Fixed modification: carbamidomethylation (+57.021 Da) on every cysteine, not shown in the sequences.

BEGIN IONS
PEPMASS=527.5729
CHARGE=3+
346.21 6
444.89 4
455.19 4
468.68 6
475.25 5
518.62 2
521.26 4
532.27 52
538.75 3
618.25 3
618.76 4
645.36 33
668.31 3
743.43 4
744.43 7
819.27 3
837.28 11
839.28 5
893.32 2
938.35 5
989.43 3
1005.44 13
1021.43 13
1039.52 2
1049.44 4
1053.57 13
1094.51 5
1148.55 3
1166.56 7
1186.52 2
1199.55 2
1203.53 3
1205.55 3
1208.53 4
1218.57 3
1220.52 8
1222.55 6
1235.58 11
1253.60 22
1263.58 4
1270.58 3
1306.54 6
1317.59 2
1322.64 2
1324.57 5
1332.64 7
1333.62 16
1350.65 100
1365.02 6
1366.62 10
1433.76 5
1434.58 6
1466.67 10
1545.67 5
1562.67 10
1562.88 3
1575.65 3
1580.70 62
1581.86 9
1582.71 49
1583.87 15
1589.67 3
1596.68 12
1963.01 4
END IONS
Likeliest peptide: unassigned
Neutral mass: 1579.697 Da

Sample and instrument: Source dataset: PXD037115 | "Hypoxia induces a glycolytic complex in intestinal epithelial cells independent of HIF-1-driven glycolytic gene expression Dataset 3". Sampled organism(s): Homo sapiens. Sample details: strain: Caco-2; material: cells. Protein cleavage by trypsin. Mass spectrometer: Q Exactive. Peaks come from MaxQuant's processed lists, in which most multiply charged fragments are given as 1+.